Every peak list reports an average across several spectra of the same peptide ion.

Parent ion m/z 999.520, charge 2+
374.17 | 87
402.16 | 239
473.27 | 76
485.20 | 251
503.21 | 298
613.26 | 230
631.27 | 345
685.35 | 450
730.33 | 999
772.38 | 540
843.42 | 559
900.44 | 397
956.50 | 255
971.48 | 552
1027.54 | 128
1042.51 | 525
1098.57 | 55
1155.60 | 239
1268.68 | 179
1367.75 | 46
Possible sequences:
- (ac)-MDITQVLLAAQSPDANLR	99%
Formula: C85H144N24O29S
Theoretical neutral mass: 1997.0252 Da
Share of listed intensity explained: 100%
Order not shown by the fragments: M1-I3, P13-D14, A15-R18
Fragment annotation: a3+ at 374.17, b3+ at 402.16, y4+ at 473.27, b4-H2O+ at 485.20, b4+ at 503.21, b5-H2O+ at 613.26, b5+ at 631.27, y6+ at 685.35, b6+ at 730.33, y7+ at 772.38, b7+ at 843.42, y8+ at 900.44, b8+ at 956.50, y9+ at 971.48, b9+ at 1027.54, y10+ at 1042.51, b10+ at 1098.57, y11+ at 1155.60, y12+ at 1268.68, y13+ at 1367.75

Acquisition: Organism(s): Zea mays. Precursors were fragmented using CID.